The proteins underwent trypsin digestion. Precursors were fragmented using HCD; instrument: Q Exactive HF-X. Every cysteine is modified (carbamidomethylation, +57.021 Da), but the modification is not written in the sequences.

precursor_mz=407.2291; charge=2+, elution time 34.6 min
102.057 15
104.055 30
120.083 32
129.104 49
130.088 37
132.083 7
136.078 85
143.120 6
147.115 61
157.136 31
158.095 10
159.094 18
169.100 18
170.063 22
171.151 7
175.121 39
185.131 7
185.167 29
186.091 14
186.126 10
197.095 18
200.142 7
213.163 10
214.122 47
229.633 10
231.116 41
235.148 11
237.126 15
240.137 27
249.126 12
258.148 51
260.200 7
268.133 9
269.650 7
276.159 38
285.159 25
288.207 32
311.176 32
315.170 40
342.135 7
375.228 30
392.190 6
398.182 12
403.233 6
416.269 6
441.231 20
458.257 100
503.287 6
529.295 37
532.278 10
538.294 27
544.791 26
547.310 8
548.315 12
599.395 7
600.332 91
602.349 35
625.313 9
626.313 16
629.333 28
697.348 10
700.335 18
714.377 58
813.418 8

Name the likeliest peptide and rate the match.
VNAAPWR
Chance of being right: 99%

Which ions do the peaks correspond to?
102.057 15 n/a
104.055 30 n/a
120.083 32 n/a
129.104 49 n/a
130.088 37 n/a
132.083 7 n/a
136.078 85 n/a
143.120 6 n/a
147.115 61 n/a
157.136 31 n/a
158.095 10 y1-NH3
159.094 18 imm. W
169.100 18 n/a
170.063 22 n/a
171.151 7 n/a
175.121 39 y1
185.131 7 n/a
185.167 29 n/a
186.091 14 n/a
186.126 10 a2
197.095 18 b2-NH3
200.142 7 n/a
213.163 10 n/a
214.122 47 b2
229.633 10 n/a
231.116 41 n/a
235.148 11 n/a
237.126 15 n/a
240.137 27 internal AAP
249.126 12 n/a
258.148 51 n/a
260.200 7 n/a
268.133 9 b3-NH3
269.650 7 n/a
276.159 38 n/a
285.159 25 b3
288.207 32 n/a
311.176 32 n/a
315.170 40 n/a
342.135 7 n/a
375.228 30 n/a
392.190 6 n/a
398.182 12 n/a
403.233 6 n/a
416.269 6 n/a
441.231 20 y3-NH3
458.257 100 y3
503.287 6 n/a
529.295 37 y4
532.278 10 n/a
538.294 27 n/a
544.791 26 n/a
547.310 8 n/a
548.315 12 n/a
599.395 7 n/a
600.332 91 y5
602.349 35 n/a
625.313 9 n/a
626.313 16 n/a
629.333 28 n/a
697.348 10 y6-NH3
700.335 18 n/a
714.377 58 y6
813.418 8 n/a

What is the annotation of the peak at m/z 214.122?
The peak at m/z 214.122 comes from b2, that is, the first 2 residues (VN), charge 1+.